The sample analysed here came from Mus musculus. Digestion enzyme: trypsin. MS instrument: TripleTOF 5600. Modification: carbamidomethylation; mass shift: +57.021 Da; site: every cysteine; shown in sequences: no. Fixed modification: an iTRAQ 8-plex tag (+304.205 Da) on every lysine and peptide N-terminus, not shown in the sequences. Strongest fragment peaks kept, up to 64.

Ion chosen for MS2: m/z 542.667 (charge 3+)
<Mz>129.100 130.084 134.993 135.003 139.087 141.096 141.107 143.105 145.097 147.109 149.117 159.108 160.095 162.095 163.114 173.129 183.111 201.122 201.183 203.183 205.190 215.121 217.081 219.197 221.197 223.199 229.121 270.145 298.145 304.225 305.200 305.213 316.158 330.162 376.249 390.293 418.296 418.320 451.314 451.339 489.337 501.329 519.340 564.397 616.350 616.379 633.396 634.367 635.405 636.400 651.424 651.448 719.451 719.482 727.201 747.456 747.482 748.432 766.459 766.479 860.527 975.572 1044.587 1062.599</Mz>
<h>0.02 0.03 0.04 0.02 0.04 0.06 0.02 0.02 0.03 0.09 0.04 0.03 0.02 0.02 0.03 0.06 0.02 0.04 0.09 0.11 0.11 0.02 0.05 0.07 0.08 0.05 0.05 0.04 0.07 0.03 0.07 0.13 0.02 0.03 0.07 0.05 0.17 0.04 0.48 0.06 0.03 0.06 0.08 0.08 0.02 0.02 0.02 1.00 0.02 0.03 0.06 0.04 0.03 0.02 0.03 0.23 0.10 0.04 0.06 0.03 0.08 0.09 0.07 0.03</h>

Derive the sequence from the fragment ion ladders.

Charge 3+ and m/z 542.667 put the neutral mass of the precursor at 1624.979 Da.

From the C-terminus, the y series, with water plus one proton (19.018) as its origin:
y1 451.314: +432.296 = K(+304.21)
y2 564.397: +113.083 = L/I
y3 651.424: +87.027 = S
y4 766.459: +115.035 = D
MH+ exceeds the last y ion by 859.53, corresponding to an unassigned stretch

b series (read from the N-terminus; start 1.007, a proton):
b1 418.296: +417.289 = L/I with the terminal +304.21
b2 519.340: +101.044 = T
b3 634.367: +115.027 = D
b4 747.456: +113.089 = L/I
b5 860.527: +113.071 = L/I
b6 975.572: +115.045 = D
b7 1062.599: +87.027 = S
Last b ion to MH+ minus water: 545.38 = a gap that may be K(+304.21) + L/I (this step gives no order)

We match the spectrum to ITDILDSIK, calculated mass 1624.986 Da. Caveat: nothing in these steps tells L from I.

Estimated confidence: 0.99
Peak labels: internal SI-CO = 173.129, internal SI-H2O = 183.111, internal SI = 201.122, internal TD = 217.081, whole tag = 305.213, internal TDI = 330.162, a1 = 390.293, b1 = 418.296, y1 = 451.314, b2-H2O = 501.329, b2 = 519.340, y2 = 564.397, b3-H2O = 616.350, b3 = 634.367, y3 = 651.424, a4 = 719.451, b4 = 747.456, y4-H2O = 748.432, y4 = 766.459, b5 = 860.527, b6 = 975.572, b7-H2O = 1044.587, b7 = 1062.599